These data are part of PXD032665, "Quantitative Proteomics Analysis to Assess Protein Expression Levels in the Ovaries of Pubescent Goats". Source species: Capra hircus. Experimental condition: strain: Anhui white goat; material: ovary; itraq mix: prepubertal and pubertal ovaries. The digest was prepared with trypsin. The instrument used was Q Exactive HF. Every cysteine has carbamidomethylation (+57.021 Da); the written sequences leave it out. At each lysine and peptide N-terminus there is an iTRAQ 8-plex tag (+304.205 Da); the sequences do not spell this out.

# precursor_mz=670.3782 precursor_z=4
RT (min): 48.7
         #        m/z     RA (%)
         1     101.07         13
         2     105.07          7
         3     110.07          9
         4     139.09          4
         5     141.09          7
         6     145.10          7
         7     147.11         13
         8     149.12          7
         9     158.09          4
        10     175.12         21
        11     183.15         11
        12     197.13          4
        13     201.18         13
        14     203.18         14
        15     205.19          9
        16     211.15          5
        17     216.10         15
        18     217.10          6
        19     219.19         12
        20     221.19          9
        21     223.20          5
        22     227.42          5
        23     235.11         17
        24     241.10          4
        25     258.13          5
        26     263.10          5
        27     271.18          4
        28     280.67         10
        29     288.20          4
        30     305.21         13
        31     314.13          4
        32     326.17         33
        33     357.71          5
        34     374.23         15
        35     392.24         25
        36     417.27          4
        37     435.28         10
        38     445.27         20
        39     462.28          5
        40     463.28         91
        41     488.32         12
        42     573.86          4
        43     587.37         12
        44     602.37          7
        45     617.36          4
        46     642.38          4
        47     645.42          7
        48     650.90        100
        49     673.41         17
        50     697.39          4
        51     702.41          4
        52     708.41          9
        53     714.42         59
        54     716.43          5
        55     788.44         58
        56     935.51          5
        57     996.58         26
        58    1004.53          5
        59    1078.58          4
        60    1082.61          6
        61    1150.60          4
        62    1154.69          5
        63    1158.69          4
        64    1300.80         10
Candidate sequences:
#1 SAPIDFSQIDPGKPESILR, 99%
Mods: only the fixed ones
Theoretical neutral mass: 2677.4900 Da
Precursor error: -2.4 ppm
Share of listed intensity explained: 72%
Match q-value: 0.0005
Observed mass: 2677.484 Da
Specificity: one end was not made by the enzyme
Residues whose order the peaks leave open: P3-I4, S7-Q8, S16-I17
Peak identities:
m/z 650.90: y(9)^2
m/z 463.28: b(2)
m/z 714.42: y(6)
m/z 788.44: b(5)
m/z 326.17: internal-PID
m/z 392.24: b(1)
m/z 175.12: y(1)
m/z 445.27: b(2)-18
m/z 673.41: b(4)
m/z 235.11: internal-FS
m/z 216.10: internal-SQ
m/z 101.07: imm Q
m/z 488.32: y(4)
m/z 183.15: internal-PI-28
m/z 435.28: a(2)
m/z 1300.80: y(9)
m/z 708.41: y(10)^2
m/z 602.37: y(8)^2
m/z 645.42: a(4)
m/z 217.10: internal-FS-18
m/z 935.51: b(6)
m/z 357.71: y(6)^2
m/z 211.15: internal-PI
m/z 263.10: internal-DF
m/z 1004.53: b(7)-18
m/z 288.20: y(2)
m/z 158.09: y(1)-17
m/z 573.86: y(7)^2
m/z 697.39: y(6)-17
m/z 617.36: y(5)
m/z 271.18: y(2)-17
m/z 1150.60: b(8)
m/z 702.41: internal-DPGK
m/z 314.13: internal-PES
m/z 642.38: y(9)-17^2